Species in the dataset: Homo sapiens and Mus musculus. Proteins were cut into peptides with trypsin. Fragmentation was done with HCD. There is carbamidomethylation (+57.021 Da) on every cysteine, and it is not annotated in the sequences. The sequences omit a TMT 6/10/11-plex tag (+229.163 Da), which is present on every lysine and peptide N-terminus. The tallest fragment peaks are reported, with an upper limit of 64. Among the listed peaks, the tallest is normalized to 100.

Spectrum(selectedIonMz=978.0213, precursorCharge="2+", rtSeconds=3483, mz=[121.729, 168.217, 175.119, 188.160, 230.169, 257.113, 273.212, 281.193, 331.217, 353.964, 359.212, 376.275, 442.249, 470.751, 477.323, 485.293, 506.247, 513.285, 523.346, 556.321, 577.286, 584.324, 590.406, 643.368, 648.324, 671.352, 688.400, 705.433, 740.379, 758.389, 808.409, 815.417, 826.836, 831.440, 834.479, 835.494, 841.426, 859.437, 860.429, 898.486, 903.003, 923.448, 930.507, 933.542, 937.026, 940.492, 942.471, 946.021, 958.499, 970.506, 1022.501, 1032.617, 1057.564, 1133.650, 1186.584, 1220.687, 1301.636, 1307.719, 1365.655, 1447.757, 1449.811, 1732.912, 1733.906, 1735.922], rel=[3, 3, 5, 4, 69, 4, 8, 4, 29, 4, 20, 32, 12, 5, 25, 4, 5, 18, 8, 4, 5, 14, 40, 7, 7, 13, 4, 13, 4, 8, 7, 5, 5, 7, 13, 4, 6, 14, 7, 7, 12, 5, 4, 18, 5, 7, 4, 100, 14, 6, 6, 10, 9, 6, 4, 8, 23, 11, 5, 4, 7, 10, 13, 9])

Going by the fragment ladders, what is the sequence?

Converting the precursor at m/z 978.0213 (2+) to neutral mass gives 1954.028 Da.

Take water plus a proton (19.018) as the start and read the y series from the C-terminus:
y1 376.275: +357.257 = K(+229.16)
y2 477.323: +101.048 = T
y3 590.406: +113.083 = L/I
y4 705.433: +115.027 = D
y5 834.479: +129.046 = E
y6 933.542: +99.063 = V
y7 1032.617: +99.075 = V
y8 1133.650: +101.033 = T
y9 1220.687: +87.037 = S
y10 1307.719: +87.032 = S
y12 1449.811: +142.092 = perhaps A + A
End of the y ladder to MH+: 505.22 = tentatively E + M(+15.99), after taking off the terminal +229.16, order unknown

Stepping through the b ions from the N-terminus, beginning from a proton (1.007):
b1 359.212: +358.205 = E with the terminal +229.16
b2 506.247: +147.035 = M(+15.99)
b3 577.286: +71.039 = A
b4 648.324: +71.038 = A
b(n) 923.448: +275.124 = tentatively F + Q, order unknown
b(n) 1022.501: +99.053 = V
b(n) 1365.655: +343.154 = a gap, not read here
Last b ion to whole peptide (MH+, less water): 571.37 = a gap, not read here

The spectrum matches EM(ox)AASSTVVEDITK, whose calculated mass is 1954.033 Da. The mass differences alone cannot distinguish L from I.

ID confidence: confident, 99%
Fragment ions: {"prec-CH4SO²⁺": 946.02, "cleaved tag": 230.17, "y3": 590.41, "y1": 376.28, "a1": 331.22, "y2": 477.32, "b11-CH4SO": 1301.64, "b1": 359.21, "b3-CH4SO": 513.29, "y6": 933.54, "b4-CH4SO": 584.32, "b7-CH4SO": 859.44, "b8-CH4SO": 958.50, "b5-CH4SO": 671.35, "y4": 705.43, "y5": 834.48, "b2-CH4SO": 442.25, "y10": 1307.72, "y7": 1032.62, "b9-CH4SO": 1057.56, "y9": 1220.69, "b6-CH4SO": 758.39, "y12": 1449.81, "b4": 648.32, "b8": 1022.50, "y8": 1133.65, "b11": 1365.66, "b3": 577.29, "b2": 506.25, "b7": 923.45, "y4-NH3": 688.40}